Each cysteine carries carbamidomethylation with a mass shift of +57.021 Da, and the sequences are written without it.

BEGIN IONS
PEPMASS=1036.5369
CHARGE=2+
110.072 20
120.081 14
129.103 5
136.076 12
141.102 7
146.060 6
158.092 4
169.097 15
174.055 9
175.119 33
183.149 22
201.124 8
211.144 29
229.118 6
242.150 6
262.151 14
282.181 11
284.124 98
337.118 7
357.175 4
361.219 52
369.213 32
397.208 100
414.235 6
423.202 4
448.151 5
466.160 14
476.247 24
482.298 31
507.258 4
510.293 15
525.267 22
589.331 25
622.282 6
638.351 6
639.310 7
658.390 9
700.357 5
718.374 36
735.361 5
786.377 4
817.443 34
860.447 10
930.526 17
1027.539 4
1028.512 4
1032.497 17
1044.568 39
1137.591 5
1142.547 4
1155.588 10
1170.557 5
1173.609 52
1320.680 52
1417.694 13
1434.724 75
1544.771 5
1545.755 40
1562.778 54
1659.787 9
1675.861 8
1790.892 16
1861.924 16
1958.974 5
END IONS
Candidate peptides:
1. LPADIQNFENLVELDVSR - almost certain, 99%
Mods: none | Calculated monoisotopic mass: 2071.0586 Da | Bonds covered: 17 of 17 | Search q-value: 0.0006 | Measured neutral mass: 2071.059 Da | Order not shown by the fragments: none
Ion assignments: 120.081 is F immonium; 141.102 is internal-PA-CO; 158.092 is y1-NH3; 169.097 is internal-PA; 175.119 is y1; 183.149 is a2; 201.124 is internal-DI-CO; 211.144 is b2; 229.118 is internal-DI; 242.150 is internal-IQ; 262.151 is y2; 282.181 is b3; 284.124 is internal-PAD; 357.175 is internal-DIQ; 361.219 is y3; 369.213 is a4; 397.208 is b4; 476.247 is y4; 482.298 is a5; 510.293 is b5; 525.267 is internal-PADIQ; 589.331 is y5; 638.351 is b6; 639.310 is internal-PADIQN; 700.357 is y6-H2O; 718.374 is y6; 735.361 is b7-NH3; 817.443 is y7; 930.526 is y8; 1027.539 is precursor-H2O^2+; 1028.512 is b9; 1044.568 is y9; 1142.547 is b10; 1173.609 is y10; 1320.680 is y11; 1417.694 is y12-NH3; 1434.724 is y12; 1544.771 is y13-H2O; 1545.755 is y13-NH3; 1562.778 is y13; 1675.861 is y14; 1790.892 is y15; 1861.924 is y16; 1958.974 is y17

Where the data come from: Species in the dataset: Spodoptera frugiperda and Trichoplusia ni. Experimental condition: strain: Sf21; material: cells; extract: tryptic peptides, high pH reversed-phase prefractionated; method: MaxQuant Andromeda peak list, HCD FTMS. Digest: trypsin. Fragment peaks have been charge-reduced to 1+ wherever their charge could be determined.